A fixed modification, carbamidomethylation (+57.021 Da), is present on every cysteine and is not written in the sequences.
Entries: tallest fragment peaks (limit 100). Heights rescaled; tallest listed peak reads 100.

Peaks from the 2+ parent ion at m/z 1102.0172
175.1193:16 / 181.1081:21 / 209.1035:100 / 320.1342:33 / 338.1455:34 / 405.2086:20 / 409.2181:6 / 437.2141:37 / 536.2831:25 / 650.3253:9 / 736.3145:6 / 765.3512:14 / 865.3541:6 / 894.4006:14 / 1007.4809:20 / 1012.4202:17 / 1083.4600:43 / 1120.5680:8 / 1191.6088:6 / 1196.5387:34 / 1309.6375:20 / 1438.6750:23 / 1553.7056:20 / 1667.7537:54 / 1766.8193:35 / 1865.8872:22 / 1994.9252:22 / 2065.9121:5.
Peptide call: HAEVVNDEIIAFESEDTER
Confidence: 99%
PTMs: none; Elemental formula: C93H143N25O37; Precursor mass error: +5.5 ppm; Matched intensity: 99%; Bond coverage: 14 of 18; Protein match: DNA gyrase subunit B (gyrB, A0AAJ5VBE1); Observed mass: 2202.020 Da; Order not fixed by the main ion series: H1-A2, S14-D16, T17-E18
Peak annotations: 175.1193 [y1 +R] | 405.2086 [y3 +TE] | 736.3145 [y6 +SED] | 865.3541 [y7 +E] | 1012.4202 [y8 +F] | 1083.4600 [y9 +A] | 1196.5387 [y10 +I] | 1309.6375 [y11 +I] | 1438.6750 [y12 +E] | 1553.7056 [y13 +D] | 1667.7537 [y14 +N] | 1766.8193 [y15 +V] | 1865.8872 [y16 +V] | 1994.9252 [y17 +E] | 209.1035 [b2 +HA] | 338.1455 [b3 +E] | 437.2141 [b4 +V] | 536.2831 [b5 +V] | 650.3253 [b6 +N] | 765.3512 [b7 +D] | 894.4006 [b8 +E] | 1007.4809 [b9 +I] | 1120.5680 [b10 +I] | 1191.6088 [b11 +A] | 320.1342 [b3-H2O] | 181.1081 [a2] | 409.2181 [a4]

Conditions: The material is from Microbacterium sp. The sample was digested using trypsin. Instrument used: Q Exactive HF.